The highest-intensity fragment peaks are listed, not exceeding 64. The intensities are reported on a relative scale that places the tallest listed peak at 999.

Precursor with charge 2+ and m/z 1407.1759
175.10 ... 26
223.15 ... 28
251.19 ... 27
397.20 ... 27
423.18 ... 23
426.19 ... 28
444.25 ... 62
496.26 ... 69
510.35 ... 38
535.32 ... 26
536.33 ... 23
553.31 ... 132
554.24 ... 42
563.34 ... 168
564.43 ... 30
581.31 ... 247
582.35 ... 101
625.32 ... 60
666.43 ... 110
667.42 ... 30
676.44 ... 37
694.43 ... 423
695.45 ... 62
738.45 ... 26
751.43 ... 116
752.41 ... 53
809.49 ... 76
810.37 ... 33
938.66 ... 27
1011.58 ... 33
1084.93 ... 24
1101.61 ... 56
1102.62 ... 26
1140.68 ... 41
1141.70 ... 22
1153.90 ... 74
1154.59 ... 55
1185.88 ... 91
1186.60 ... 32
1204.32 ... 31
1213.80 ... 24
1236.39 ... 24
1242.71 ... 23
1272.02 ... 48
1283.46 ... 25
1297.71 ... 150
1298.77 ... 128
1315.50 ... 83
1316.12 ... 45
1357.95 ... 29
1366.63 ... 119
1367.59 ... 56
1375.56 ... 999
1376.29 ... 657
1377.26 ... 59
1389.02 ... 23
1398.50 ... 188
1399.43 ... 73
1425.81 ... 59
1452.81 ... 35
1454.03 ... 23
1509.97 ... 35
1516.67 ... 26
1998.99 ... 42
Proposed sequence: AISATHIGPYETM[Oxidation]QPVYEAIESYAR
Certainty: 99%
Bond coverage: 15 of 24; Neutral mass: 2812.337 Da; Order taken from the database: A1-I2, S3-T5, P9-Y10, T12-M13, P15-V16, Y17-E18, S22-A24
Ions assigned: 175.10: y1, 426.19: b5-H2O, 444.25: b5, 496.26: y4, 553.31: a6, 563.34: b6-H2O, 564.43: b6-H2O isotope, 581.31: b6, 582.35: b6 isotope, 625.32: y5, 666.43: a7, 676.44: b7-H2O, 694.43: b7, 695.45: b7 isotope, 738.45: y6, 751.43: b8, 752.41: b8 isotope, 809.49: y7, 810.37: y7 isotope, 1011.58: b10, 1101.61: y9, 1102.62: y9 isotope, 1140.68: b11, 1141.70: b11 isotope, 1185.88: y20++, 1297.71: y11, 1298.77: y11 isotope, 1315.50: y23++, 1398.50: parent-H2O++, 1425.81: y12, 1516.67: b14

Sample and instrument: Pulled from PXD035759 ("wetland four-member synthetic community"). Conditions of this sample: organism: Ruminiclostridium cellulolyticum + Desulfovibrio vulgaris + Methanospirillum hungatei + Methanosaeta concilii; strain: H10 + Hildenborough + JF-1 + GP6; material: cells (quad-culture cell pellet); medium: modified VM medium with 10 g/L cellulose. The protein sample was treated with trypsin for digestion. Instrument used: LTQ Orbitrap Elite. Fragmentation used: HCD. Fragment tolerance: 0.5 m/z.